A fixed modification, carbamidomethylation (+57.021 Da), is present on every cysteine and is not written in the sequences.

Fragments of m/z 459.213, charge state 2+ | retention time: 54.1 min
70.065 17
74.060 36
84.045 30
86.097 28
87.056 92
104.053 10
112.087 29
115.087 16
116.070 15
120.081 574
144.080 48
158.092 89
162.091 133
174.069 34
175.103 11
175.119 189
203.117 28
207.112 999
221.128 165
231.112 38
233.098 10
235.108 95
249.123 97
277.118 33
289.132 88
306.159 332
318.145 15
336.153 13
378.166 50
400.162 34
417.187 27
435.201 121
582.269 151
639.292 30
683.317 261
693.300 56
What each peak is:
175.119: y1 +R
306.159: y2 +M
435.201: y3 +E
582.269: y4 +F
683.317: y5 +T
235.108: b2 +SF
336.153: b3 +T
158.092: y1-NH3
289.132: y2-NH3
417.187: y3-H2O
318.145: b3-H2O
207.112: a2
221.128: int FT-CO
231.112: int FT-H2O
249.123: int FT
277.118: int FE
378.166: int TFE
74.060: imm(T)
84.045: imm(E-H2O)
104.053: imm(M)
112.087: imm(R-NH3)
120.081: imm(F)
Plausible peptides:
  SFTFEMR, probability 99%
Elemental formula: C41H60N10O12S; Intensity explained: 86%; Backbone bonds with an ion: 5 of 6

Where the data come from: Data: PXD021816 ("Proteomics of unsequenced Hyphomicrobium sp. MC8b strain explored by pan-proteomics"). Source organism: Hyphomicrobium sp. MC8b. Experimental condition: strain: MC8b; material: cells; medium: mineral minimal medium; time: exponential phase; genome: PRJEB40967. Proteins were proteolysed with trypsin. The spectra were recorded on Q Exactive HF.